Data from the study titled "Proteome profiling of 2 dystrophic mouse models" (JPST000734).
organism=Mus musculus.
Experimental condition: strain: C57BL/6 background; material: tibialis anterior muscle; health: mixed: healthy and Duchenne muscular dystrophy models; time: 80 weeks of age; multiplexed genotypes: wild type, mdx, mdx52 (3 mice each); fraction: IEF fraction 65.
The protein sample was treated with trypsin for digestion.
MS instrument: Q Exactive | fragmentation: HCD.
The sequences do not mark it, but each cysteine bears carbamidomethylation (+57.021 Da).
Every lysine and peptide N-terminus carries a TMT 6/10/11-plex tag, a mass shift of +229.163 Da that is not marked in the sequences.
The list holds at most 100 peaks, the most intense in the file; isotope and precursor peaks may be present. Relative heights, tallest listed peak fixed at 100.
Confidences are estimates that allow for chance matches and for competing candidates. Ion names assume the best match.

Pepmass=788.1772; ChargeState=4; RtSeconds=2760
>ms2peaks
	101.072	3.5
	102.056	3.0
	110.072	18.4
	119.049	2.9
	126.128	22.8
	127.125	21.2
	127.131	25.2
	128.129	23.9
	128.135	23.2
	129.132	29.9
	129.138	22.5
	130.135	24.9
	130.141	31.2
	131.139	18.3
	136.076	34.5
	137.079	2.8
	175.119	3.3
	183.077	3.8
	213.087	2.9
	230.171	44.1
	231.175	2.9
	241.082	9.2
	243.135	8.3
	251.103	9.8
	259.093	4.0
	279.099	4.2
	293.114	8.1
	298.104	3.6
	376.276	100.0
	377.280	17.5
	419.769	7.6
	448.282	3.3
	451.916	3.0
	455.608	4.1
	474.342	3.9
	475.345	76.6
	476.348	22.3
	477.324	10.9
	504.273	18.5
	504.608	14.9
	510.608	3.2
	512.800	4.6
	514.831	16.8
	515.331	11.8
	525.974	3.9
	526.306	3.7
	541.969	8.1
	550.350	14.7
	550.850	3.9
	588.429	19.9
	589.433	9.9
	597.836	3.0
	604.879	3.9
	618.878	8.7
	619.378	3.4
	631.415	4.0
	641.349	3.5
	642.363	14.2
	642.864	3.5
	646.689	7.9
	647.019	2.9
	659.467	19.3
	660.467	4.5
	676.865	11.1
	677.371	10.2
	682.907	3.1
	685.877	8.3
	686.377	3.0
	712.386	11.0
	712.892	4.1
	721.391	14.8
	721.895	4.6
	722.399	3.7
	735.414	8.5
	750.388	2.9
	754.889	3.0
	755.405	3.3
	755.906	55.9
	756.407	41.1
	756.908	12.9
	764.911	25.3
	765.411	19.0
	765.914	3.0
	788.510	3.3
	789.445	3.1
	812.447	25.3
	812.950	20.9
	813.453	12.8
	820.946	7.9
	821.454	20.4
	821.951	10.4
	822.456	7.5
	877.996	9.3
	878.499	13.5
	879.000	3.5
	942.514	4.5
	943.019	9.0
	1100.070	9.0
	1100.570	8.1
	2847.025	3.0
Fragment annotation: 376.276 = y1 +K | 475.345 = y2 +V | 588.429 = y3 +L | 659.467 = y4 +A | 419.769 = b3^2+ +NKH | 448.282 = b4^2+ +G | 512.800 = b5^2+ +E | 642.363 = b8^2+ +TSA | 685.877 = b9^2+ +S | 721.391 = b10^2+ +A | 764.911 = b11^2+ +S | 821.454 = b12^2+ +L | 877.996 = b13^2+ +L | 942.514 = b14^2+ +E | 1100.070 = b17^2+ +EAD | 597.836 = b7-H2O^2+ | 676.865 = b9-H2O^2+ | 712.386 = b10-H2O^2+ | 755.906 = b11-H2O^2+ | 812.447 = b12-H2O^2+ | 241.082 = int(EE-H2O) | 243.135 = int(LE) | 251.103 = int(DY-CO) | 259.093 = int(EE) | 279.099 = int(DY) | 293.114 = int(YE) | 102.056 = Imm-E | 110.072 = Imm-H | 136.076 = Imm-Y | 230.171 = cleaved tag | 126.128 = tag reporter | 127.125 = tag reporter | 127.131 = tag reporter | 128.129 = tag reporter | 128.135 = tag reporter | 129.132 = tag reporter | 129.138 = tag reporter | 130.135 = tag reporter | 130.141 = tag reporter | 131.139 = tag reporter | 137.079 = Imm-Y isotope | 231.175 = cleaved tag isotope | 377.280 = y1 isotope | 476.348 = y2 isotope | 589.433 = y3 isotope | 642.864 = b8^2+ isotope | 660.467 = y4 isotope | 677.371 = b9-H2O^2+ isotope | 686.377 = b9^2+ isotope | 712.892 = b10-H2O^2+ isotope | 721.895 = b10^2+ isotope | 722.399 = b10^2+ 2nd isotope | 756.407 = b11-H2O^2+ isotope | 756.908 = b11-H2O^2+ 2nd isotope | 765.411 = b11^2+ isotope | 765.914 = b11^2+ 2nd isotope | 812.950 = b12-H2O^2+ isotope | 813.453 = b12-H2O^2+ 2nd isotope | 821.951 = b12^2+ isotope | 822.456 = b12^2+ 2nd isotope | 878.499 = b13^2+ isotope | 879.000 = b13^2+ 2nd isotope | 943.019 = b14^2+ isotope | 1100.570 = b17^2+ isotope
Call: NKHGETSASASLLEEADYEALVK 90%
Share of listed intensity explained: 83%
Backbone bonds with an ion: 15 of 22
Protein: Titin (Ttn, A2ASS6)
Protein positions: 1162-1184
Taxon: Mus musculus